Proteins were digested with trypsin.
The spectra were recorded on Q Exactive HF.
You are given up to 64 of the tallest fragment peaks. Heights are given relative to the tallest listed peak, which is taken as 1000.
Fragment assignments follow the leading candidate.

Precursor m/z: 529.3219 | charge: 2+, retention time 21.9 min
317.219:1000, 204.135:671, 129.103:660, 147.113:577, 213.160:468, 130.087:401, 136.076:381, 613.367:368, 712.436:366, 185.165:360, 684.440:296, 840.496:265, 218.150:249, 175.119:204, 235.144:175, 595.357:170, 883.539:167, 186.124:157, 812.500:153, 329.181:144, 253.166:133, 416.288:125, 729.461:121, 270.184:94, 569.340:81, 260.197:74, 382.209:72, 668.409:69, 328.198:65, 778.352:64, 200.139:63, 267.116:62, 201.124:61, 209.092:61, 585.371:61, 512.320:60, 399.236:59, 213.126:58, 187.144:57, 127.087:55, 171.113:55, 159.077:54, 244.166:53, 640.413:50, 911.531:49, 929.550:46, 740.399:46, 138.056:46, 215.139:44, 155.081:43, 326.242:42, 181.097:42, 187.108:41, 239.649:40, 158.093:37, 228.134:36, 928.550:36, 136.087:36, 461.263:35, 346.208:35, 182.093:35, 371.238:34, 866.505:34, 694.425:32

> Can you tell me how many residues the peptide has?
9 amino acid residues.

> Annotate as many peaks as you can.
129.103 is y1-H2O; 130.087 is y1-NH3; 147.113 is y1; 200.139 is y2-H2O; 201.124 is y2-NH3; 218.150 is y2; 253.166 is b2-NH3; 328.198 is y3-H2O; 329.181 is y3-NH3; 346.208 is y3; 371.238 is a3; 382.209 is b3-NH3; 399.236 is b3; 512.320 is b4; 585.371 is a5; 595.357 is b5-H2O; 613.367 is b5; 684.440 is a6; 694.425 is b6-H2O; 712.436 is b6; 812.500 is a7; 840.496 is b7; 883.539 is a8; 911.531 is b8

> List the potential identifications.
IRELTVQAK (very strong, 99%)